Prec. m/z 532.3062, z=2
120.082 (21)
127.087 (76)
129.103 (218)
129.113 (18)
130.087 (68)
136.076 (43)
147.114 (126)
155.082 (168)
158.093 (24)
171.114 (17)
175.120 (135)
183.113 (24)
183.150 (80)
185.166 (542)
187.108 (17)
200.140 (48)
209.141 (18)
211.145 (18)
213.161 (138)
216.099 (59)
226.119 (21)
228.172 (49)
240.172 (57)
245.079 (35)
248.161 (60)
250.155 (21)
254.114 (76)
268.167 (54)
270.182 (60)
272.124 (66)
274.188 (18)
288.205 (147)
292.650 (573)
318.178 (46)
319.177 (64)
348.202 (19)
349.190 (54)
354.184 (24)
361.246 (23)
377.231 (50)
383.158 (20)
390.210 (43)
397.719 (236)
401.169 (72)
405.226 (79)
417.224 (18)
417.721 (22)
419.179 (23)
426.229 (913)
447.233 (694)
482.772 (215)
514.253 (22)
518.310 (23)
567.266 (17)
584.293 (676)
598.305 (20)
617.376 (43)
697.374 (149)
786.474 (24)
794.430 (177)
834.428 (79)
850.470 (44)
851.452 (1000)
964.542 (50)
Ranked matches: {"VIGPIHGASGR": "secure, 99%"}
Modifications: none; Formula: C46H78N16O13; Calculated mass: 1062.5934 Da; Intensity explained: 81%; Neutral mass: 1062.598 Da; Order taken from the database: S9-G10
Assigned peaks: int(GP-CO) at 127.087; Imm-R at 129.113; int(GP) at 155.082; y1-NH3 at 158.093; int(IG) at 171.114; y1 at 175.120; int(PI-CO) at 183.150; a2 at 185.166; int(PI) at 211.145; b2 at 213.161; int(GAS) at 216.099; int(IGP) at 268.167; b3 at 270.182; y6++ at 292.650; y3 at 319.177; int(PIH) at 348.202; y7++ at 349.190; y4 at 390.210; y8++ at 397.719; int(GPIH) at 405.226; y9-H2O++ at 417.224; y9-NH3++ at 417.721; y9++ at 426.229; y5 at 447.233; y10++ at 482.772; y6-NH3 at 567.266; y6 at 584.293; b6 at 617.376; y7 at 697.374; y8 at 794.430; y9-NH3 at 834.428; y9 at 851.452; y10 at 964.542

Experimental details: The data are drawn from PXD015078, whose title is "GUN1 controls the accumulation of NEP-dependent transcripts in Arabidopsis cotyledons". The biological source of the sample is Arabidopsis thaliana. Sample conditions: strain: Col-0; genotype: wild type; material: seedlings (cotyledons); treatment: none (no lincomycin); time: 6 days after sowing; extract: soluble protein fraction. Enzyme used for proteolysis: trypsin. Data were collected on Q Exactive.